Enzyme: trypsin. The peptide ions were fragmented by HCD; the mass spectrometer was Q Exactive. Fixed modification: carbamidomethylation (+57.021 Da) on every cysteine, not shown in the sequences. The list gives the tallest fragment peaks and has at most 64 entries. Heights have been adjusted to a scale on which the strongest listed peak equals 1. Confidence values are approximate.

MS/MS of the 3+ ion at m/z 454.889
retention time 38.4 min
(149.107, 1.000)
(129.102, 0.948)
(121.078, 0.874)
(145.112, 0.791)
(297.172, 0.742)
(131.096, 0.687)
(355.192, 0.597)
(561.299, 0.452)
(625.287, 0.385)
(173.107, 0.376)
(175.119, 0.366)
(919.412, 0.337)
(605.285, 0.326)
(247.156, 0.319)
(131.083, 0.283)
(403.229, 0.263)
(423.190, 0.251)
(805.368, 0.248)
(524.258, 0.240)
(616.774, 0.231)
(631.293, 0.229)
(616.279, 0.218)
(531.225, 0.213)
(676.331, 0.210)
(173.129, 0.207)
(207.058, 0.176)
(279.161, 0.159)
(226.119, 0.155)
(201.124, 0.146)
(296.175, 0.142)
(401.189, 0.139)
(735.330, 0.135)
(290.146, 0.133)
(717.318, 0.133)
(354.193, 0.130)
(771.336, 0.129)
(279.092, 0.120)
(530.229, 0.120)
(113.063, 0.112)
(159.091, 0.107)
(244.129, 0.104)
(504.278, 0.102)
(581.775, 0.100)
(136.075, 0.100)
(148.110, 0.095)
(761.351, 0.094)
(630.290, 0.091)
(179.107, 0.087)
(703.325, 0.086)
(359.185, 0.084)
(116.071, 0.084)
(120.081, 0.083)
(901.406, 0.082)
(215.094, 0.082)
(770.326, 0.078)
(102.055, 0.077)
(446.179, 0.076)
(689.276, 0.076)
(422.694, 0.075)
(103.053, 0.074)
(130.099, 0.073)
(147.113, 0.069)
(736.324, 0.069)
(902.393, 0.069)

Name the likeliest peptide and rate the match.
* LSDKNEDGTLDR: 0.99

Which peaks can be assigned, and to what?
102.055 -> imm(E) | 173.129 -> a2 | 175.119 -> y1 | 201.124 -> b2 | 244.129 -> y4-NH3 2+ | 290.146 -> y2 | 403.229 -> y3 | 504.278 -> y4 | 524.258 -> y9 2+ | 561.299 -> y5 | 581.775 -> y10 2+ | 616.279 -> y11-H2O 2+ | 616.774 -> y11-NH3 2+ | 625.287 -> y11 2+ | 676.331 -> y6 | 805.368 -> y7 | 901.406 -> y8-H2O | 902.393 -> y8-NH3 | 919.412 -> y8

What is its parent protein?
EF-hand domain-containing protein (LOC112289453, A9SEI6), residues 73 to 84.

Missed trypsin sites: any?
Total missed: 1 (after K4).